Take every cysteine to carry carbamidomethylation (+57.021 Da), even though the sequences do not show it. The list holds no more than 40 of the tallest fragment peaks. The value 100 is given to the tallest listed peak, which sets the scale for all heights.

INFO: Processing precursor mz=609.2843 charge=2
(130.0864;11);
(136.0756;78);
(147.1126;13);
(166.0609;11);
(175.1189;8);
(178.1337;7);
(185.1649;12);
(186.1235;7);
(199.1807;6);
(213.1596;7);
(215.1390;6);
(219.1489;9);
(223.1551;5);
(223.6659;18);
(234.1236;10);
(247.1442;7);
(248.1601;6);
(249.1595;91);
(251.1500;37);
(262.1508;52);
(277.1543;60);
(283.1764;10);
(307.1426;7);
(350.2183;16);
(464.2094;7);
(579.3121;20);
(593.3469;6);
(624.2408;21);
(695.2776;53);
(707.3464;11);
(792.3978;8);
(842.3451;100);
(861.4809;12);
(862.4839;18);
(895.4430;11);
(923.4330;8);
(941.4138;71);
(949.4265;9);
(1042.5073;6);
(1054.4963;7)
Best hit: YLVFACSDSR (0.99)
Formula: C53H80N14O17S
Calculated mass: 1216.5547 Da
Bonds covered: 8 of 9
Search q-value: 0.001
Protein: Carbonic anhydrase (KK1_025603, A0A151SCH4)
Protein's organism: Cajanus cajan
Measured neutral mass: 1216.554 Da
Labelled peaks:
842.3451 → y_7
249.1595 → a_2
136.0756 → imm(Y)
941.4138 → y_8
277.1543 → b_2
695.2776 → y_6
262.1508 → y_2
624.2408 → y_5
185.1649 → internal-LV-CO
219.1489 → internal-VF-CO
175.1189 → y_1
1054.4963 → y_9
247.1442 → internal-VF
213.1596 → internal-LV
464.2094 → y_4

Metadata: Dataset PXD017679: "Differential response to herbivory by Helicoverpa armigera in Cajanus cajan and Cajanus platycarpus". In terms of species, the sample is from Cajanus cajan. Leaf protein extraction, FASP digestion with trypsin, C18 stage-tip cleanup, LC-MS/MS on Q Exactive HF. Sample conditions: material: leaf. Enzymatic digestion was performed using trypsin. The measurements were made on Q Exactive HF.